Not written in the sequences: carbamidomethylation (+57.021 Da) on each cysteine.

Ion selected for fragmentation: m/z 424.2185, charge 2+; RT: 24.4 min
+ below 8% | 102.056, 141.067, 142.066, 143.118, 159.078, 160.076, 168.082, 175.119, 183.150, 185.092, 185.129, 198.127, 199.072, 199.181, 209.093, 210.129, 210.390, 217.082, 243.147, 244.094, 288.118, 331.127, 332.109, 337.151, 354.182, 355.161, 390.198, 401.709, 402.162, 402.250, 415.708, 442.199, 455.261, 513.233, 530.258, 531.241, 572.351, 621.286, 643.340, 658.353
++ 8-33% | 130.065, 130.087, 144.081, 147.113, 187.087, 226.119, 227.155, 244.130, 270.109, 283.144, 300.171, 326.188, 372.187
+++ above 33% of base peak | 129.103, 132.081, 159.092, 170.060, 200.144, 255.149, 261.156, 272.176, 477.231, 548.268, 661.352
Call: WLASENK
Conf.: confident
Could also be: n/a
Mods: none | Chemical formula: C38H58N10O12 | Calculated monoisotopic mass: 846.4236 Da | Bonds covered: 6 of 6 | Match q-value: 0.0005 | Residues whose order the peaks leave open: none
Peak labels: Imm-W 159.092; y_5 548.268; a_2 272.176; y_1-H2O 129.103; y_6 661.352; y_2 261.156; y_4 477.231; y_1 147.113; y_2-NH3 244.130; y_3-H2O 372.187; y_1-NH3 130.087; ASE-H2O internal 270.109; b_2 300.171; SE internal 217.082; y_5-H2O 530.258; y_3 390.198; y_5-NH3 531.241; AS internal 159.078; y_2-H2O 243.147; SEN internal 331.127; EN internal 244.094; precursor-NH3 2+ 415.708; SE-H2O internal 199.072; AS-H2O internal 141.067; ASEN internal 402.162; LA internal 185.129; Imm-E 102.056; ASE internal 288.118; y_6-H2O 643.340

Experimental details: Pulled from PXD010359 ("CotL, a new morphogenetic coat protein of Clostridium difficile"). Derived from Clostridioides difficile 630. Recorded for this sample: strain: 630; material: spores; extract: total spore proteins, urea 8 M. The peptides come from proteins digested with trypsin. The instrument was Q Exactive HF, and the fragmentation method was HCD.